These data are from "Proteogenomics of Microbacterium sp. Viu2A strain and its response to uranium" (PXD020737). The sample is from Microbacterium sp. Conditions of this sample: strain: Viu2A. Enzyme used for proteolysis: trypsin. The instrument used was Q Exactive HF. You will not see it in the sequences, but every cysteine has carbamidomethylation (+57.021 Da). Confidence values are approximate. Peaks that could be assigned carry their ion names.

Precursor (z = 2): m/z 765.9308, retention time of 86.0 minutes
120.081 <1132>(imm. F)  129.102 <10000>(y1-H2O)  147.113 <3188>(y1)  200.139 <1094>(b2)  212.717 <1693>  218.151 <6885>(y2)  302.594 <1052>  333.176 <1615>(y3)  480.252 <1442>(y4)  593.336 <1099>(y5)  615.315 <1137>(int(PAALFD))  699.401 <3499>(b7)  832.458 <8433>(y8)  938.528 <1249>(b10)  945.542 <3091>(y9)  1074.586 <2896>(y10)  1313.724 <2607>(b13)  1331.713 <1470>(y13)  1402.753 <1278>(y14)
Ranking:
#1 KAGSIELPAALFDAK (near certain, 99%)
Chemical formula: C70H115N17O21
Error: +1.1 ppm
Explained intensity: 95%
Backbone bonds with an ion: 10 of 14
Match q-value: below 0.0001
Observed mass: 1529.847 Da